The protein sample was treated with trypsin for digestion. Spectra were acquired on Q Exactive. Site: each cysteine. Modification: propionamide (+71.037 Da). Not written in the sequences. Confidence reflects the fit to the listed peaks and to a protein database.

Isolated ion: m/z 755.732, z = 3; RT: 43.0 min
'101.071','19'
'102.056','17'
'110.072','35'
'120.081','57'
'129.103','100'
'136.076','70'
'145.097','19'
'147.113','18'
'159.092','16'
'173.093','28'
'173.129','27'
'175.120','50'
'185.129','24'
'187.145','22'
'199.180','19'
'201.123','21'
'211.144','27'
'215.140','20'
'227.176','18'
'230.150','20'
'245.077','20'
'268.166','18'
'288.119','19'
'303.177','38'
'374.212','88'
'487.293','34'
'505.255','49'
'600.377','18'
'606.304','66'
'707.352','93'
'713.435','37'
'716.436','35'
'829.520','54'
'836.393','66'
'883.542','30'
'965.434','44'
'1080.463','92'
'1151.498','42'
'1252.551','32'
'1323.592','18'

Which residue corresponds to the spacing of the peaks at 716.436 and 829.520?
That is a gap of 113.084, so it matches leucine or isoleucine (L/I) (residue mass 113.084).

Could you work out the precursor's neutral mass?
2264.174 Da; that is (m/z − 1.00728) times 3.

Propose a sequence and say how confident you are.
LTKPLYILATADEETTMAGAR, almost certain

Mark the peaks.
E immonium (102.056), Y immonium (136.076), internal AT-CO (145.097), internal AT (173.093), y1 (175.120), internal LA (185.129), a2 (187.145), internal IL-CO (199.180), internal PL (211.144), b2 (215.140), internal IL (227.176), internal TK (230.150), internal DE (245.077), internal TAD (288.119), y3 (303.177), y4 (374.212), internal PLYI (487.293), y5 (505.255), internal PLYIL (600.377), y6 (606.304), y7 (707.352), b6 (716.436), b7 (829.520), y8 (836.393), y9 (965.434), y10 (1080.463), y11 (1151.498), y12 (1252.551), y13 (1323.592)

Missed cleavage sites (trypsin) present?
No site was missed.

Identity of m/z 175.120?
At m/z 175.120: y1, corresponding to the last residue (R), charge 1+.

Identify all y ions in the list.
y1, y3, y4, y5, y6, y7, y8, y9, y10, y11, y12 and y13.

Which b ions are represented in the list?
b2, b6 and b7.